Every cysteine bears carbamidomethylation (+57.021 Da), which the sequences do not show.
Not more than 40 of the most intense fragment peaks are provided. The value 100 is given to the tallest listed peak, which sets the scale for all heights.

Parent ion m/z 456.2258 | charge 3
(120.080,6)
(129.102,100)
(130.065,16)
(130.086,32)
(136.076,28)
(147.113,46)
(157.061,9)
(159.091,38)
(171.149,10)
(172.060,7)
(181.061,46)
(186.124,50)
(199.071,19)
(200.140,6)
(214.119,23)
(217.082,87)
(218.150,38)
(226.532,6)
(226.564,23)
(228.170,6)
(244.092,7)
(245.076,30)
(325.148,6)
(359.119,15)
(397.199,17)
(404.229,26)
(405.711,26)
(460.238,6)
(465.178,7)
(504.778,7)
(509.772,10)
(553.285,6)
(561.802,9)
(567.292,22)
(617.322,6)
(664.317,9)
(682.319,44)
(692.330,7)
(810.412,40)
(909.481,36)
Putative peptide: DENVVKDYWAK - 0.99
PTMs: none | Error: -0.7 ppm | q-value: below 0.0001 | Species: Fervidobacterium pennivorans | Neutral mass: 1365.656 Da | Peptide ends: one end was not made by the enzyme
Assigned peaks: 129.102 = y1-H2O; 130.086 = y1-NH3; 136.076 = immonium Y; 147.113 = y1; 159.091 = immonium W; 186.124 = internal-NV-CO; 200.140 = y2-H2O; 214.119 = internal-NV; 217.082 = a2; 218.150 = y2; 228.170 = internal-VK; 244.092 = internal-EN; 245.076 = b2; 359.119 = b3; 397.199 = y6-NH3(2+); 404.229 = y3; 405.711 = y6(2+); 465.178 = internal-DYW; 504.778 = y8(2+); 553.285 = y9-NH3(2+); 561.802 = y9(2+); 567.292 = y4; 617.322 = y10-H2O(2+); 682.319 = y5; 810.412 = y6; 909.481 = y7

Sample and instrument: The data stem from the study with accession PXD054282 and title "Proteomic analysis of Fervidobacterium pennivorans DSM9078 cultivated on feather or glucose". Taxonomy: Fervidobacterium pennivorans DSM 9078. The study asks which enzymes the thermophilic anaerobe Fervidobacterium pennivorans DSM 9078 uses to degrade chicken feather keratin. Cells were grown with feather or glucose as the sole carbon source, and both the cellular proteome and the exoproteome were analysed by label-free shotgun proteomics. Conditions of this sample: strain: DSM 9078; genome: CP003260. The sample was digested using trypsin. Tandem mass spectra were obtained on Orbitrap Exploris 480.